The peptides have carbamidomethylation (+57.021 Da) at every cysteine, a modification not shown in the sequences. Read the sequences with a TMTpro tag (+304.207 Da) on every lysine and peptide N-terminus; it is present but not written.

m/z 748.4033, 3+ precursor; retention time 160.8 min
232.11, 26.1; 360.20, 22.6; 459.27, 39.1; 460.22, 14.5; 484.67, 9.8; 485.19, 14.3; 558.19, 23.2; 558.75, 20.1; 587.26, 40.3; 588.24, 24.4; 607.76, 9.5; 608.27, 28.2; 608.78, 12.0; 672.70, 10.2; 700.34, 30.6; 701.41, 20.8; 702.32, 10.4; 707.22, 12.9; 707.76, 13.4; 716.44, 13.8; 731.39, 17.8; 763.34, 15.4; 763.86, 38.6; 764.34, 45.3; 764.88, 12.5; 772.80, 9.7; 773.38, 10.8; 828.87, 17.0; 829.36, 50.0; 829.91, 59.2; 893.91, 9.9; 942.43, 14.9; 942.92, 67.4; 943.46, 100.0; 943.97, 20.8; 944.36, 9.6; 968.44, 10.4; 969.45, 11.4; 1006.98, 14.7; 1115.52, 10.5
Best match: SQDYVAFVESLLQVQGR
Conf.: 90%
PTMs: only the fixed ones
Molecular formula: C94[13C]7H160N24[15N]2O31
Calculated mass: 2242.1918 Da
Intensity explained: 41%
Protein's organism: Homo sapiens
Neutral mass: 2242.188 Da
Stretches of unproven order: S1-A6, S10-L11, G16-R17
Labelled peaks: 232.11: y2 | 360.20: y3 | 459.27: y4 | 587.26: y5 | 700.34: y6 | 968.44: b6 | 1115.52: b7 | 608.27: b8(2+) | 672.70: b9(2+) | 772.80: b11(2+) | 829.36: b12(2+) | 942.92: b14(2+) | 1006.98: b15(2+) | 763.34: b11-H2O(2+) | 460.22: y4 M+1

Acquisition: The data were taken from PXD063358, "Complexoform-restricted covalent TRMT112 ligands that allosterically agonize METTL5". Biological source: Homo sapiens. Sample conditions: strain: Ramos; material: cells; extract: streptavidin enrichment of probe-labelled proteins (protein-directed ABPP); method: TMT multiplex, MS3, Orbitrap; multiplexed conditions: DMSO or competitors FWG-1A, FWG-1B, FWG-2A, FWG-2B (50 µM, 3 h) followed by alkyne probes FWG-3A, FWG-3B, FWG-4A, FWG-4B (10 µM, 1 h); fraction: 10. Digestion: trypsin. These are CID spectra. Fragments were measured at unit resolution, so match them within 0.5 m/z.